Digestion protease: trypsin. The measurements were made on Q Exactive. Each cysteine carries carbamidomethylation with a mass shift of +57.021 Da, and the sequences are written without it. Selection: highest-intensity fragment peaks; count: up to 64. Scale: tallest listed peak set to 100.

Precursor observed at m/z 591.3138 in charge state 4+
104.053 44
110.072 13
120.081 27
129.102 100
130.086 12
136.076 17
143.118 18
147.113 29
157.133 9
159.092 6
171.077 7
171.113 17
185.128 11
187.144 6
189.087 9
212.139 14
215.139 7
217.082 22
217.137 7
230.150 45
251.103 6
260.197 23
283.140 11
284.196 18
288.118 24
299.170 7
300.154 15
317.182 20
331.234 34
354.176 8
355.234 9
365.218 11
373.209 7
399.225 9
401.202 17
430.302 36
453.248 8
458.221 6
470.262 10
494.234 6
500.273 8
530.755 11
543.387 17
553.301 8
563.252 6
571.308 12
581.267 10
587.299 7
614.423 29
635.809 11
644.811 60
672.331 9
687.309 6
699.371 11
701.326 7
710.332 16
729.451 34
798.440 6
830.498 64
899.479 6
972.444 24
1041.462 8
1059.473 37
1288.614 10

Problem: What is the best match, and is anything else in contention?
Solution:
  TKSPSTHASYLDMITDAIVALK: firm, 99%

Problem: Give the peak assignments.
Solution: y1-H2O+ at 129.102; y8+ at 830.498; b12++ at 644.811; b2+ at 230.150; immonium M at 104.053; y4+ at 430.302; y3+ at 331.234; y7+ at 729.451; y6+ at 614.423; y1+ at 147.113; internal-TDA at 288.118; y2+ at 260.197; internal-TD at 217.082; b3+ at 317.182; internal-VA-CO at 143.118; internal-AIV at 284.196; y5+ at 543.387; internal-VA at 171.113; immonium Y at 136.076; internal-ITDA at 401.202; b13++ at 710.332; b3-NH3+ at 300.154; b2-H2O+ at 212.139; immonium H at 110.072; y1-NH3+ at 130.086; b12-H2O++ at 635.809; internal-AI at 185.128; b10++ at 530.755; b12+ at 1288.614; internal-PSTHAS at 581.267; internal-ST at 189.087; internal-AIVA at 355.234; internal-AI-CO at 157.133; internal-DAIV at 399.225; b10+++ at 354.176; internal-ST-H2O at 171.077; b11++ at 587.299; internal-IT at 215.139; b13-H2O++ at 701.326; b3-H2O+ at 299.170; internal-PSTHA at 494.234; internal-IT-CO at 187.144; b3++ at 159.092; internal-SY at 251.103

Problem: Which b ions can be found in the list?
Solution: b2, b3, b10, b11, b12 and b13.